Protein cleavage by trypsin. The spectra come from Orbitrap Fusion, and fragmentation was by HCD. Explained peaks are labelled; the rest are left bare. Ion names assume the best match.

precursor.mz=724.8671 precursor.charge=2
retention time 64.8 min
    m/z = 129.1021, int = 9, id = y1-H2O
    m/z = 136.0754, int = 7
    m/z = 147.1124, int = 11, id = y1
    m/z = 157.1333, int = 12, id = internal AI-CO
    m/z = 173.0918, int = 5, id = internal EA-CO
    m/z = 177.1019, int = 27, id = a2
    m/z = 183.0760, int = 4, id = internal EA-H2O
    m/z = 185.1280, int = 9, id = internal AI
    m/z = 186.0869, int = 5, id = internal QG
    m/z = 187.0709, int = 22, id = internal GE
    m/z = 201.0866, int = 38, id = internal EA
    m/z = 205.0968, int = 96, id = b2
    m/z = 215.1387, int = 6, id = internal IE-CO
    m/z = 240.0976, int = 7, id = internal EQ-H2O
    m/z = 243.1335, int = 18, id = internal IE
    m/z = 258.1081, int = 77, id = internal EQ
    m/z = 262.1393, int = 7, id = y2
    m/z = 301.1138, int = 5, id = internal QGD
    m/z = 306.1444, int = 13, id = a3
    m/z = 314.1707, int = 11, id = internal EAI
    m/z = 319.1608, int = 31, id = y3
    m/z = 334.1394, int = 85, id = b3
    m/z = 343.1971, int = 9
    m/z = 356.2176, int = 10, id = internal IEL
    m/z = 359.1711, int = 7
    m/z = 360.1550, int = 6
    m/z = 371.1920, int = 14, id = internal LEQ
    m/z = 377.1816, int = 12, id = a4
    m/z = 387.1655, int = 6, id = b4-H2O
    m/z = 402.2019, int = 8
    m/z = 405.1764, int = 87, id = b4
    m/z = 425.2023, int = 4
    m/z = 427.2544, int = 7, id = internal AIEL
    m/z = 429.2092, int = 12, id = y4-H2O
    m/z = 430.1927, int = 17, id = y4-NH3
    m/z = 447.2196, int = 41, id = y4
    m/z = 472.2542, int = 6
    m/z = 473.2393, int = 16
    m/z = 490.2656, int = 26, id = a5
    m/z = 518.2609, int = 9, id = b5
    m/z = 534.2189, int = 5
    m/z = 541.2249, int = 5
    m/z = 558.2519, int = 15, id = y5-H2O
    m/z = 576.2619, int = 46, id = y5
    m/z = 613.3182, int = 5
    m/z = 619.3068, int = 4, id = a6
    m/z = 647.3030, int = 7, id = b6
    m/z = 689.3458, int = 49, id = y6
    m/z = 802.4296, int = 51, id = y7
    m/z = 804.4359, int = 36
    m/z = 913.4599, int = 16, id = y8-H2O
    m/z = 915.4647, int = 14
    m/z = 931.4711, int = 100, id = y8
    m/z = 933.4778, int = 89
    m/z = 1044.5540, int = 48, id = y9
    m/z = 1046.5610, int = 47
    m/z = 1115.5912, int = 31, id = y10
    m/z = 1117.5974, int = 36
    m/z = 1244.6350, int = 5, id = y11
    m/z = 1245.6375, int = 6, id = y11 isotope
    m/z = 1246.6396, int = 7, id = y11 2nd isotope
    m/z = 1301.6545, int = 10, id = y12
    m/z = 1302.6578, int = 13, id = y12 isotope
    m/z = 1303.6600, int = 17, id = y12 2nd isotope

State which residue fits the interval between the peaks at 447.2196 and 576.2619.
For a gap of 129.0423, the match is glutamate (E), with residue mass 129.0426.

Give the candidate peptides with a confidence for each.
FGEAIELLEQGDK
Assignment confidence: 0.99